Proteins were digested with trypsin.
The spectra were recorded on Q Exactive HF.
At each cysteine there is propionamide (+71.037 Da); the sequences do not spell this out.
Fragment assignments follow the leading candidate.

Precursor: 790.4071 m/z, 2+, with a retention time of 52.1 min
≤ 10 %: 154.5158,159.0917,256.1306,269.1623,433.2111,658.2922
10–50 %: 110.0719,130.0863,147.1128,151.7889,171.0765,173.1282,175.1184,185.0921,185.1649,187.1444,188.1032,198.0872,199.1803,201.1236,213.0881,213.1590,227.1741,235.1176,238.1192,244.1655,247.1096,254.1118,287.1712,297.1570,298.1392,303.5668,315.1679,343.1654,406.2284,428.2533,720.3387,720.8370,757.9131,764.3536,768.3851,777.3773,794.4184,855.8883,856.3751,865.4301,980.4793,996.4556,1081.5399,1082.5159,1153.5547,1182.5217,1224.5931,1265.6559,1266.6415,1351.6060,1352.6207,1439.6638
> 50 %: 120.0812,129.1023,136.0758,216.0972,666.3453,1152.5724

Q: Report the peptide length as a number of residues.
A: The peptide is 14 residues long.

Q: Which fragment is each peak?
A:
y1+ +K	147.1128
y4+ +TAS	406.2284
y6+ +PY	666.3453
y7+ +Q	794.4184
y8+ +W	980.4793
y9+ +T	1081.5399
y10+ +A	1152.5724
y11+ +L	1265.6559
b2+ +NT	216.0972
b3+ +V	315.1679
b4+ +L	428.2533
y1-H2O+	129.1023
y1-NH3+	130.0863
y7-NH3+	777.3773
b2-H2O+	198.0872
b3-H2O+	297.1570
b3-NH3+	298.1392
a2+	188.1032
a3+	287.1712
int. TV-CO	173.1282
int. VL-CO	185.1649
int. TV	201.1236
int. VL	213.1590
int. PYTA	433.2111
imm Y	136.0758
imm W	159.0917

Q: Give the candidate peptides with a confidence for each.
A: NTVLATWQPYTASK (almost certain, 99%)

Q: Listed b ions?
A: b2, b3 and b4.

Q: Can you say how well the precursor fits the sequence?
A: The deviation from the calculated m/z of 790.4094 is -2.9 ppm.